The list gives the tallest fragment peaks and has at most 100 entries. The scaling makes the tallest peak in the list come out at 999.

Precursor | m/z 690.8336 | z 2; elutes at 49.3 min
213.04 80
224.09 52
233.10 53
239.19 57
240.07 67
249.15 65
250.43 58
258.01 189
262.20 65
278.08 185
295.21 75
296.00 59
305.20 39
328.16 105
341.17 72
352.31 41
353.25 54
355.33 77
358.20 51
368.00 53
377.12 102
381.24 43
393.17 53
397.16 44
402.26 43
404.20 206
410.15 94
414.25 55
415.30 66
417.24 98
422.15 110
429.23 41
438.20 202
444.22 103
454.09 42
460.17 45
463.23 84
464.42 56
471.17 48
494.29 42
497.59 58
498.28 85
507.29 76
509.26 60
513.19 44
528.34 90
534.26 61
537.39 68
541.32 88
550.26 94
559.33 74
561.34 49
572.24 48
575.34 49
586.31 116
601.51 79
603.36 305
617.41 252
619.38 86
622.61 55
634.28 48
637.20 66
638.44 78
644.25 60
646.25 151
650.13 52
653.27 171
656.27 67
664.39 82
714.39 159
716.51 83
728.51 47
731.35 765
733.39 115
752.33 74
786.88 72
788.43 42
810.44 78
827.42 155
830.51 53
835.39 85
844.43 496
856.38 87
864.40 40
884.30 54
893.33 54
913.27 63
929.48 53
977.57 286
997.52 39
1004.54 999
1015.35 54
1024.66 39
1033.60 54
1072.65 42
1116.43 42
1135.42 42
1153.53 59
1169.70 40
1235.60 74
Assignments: 1004.54: y8 | 731.35: y6 | 844.43: y7 | 977.57: b9 | 617.41: y5 | 404.20: y3 | 278.08: b3 | 714.39: y6-NH3 | 827.42: y7-NH3 | 377.12: b4 | 509.26: a5
Suggested sequence: GGYVC[+57.0215]INGRPC[+57.0215]K
How sure: very high
PTMs: carbamidomethylation on C5 and carbamidomethylation on C11
Chemical formula: C57H93N19O17S2
Calculated monoisotopic mass: 1379.6438 Da
Matched intensity: 37%
Bond coverage: 6 of 11
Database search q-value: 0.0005
Measured neutral mass: 1379.653 Da
Residues whose order the peaks leave open: G1-Y3, G8-R9, P10-K12

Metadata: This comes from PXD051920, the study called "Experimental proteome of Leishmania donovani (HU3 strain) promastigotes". Organism: Leishmania donovani. The proteins underwent trypsin digestion. The spectra were recorded on LTQ Orbitrap Velos. Fragments were measured at unit resolution, so match them within 0.5 m/z.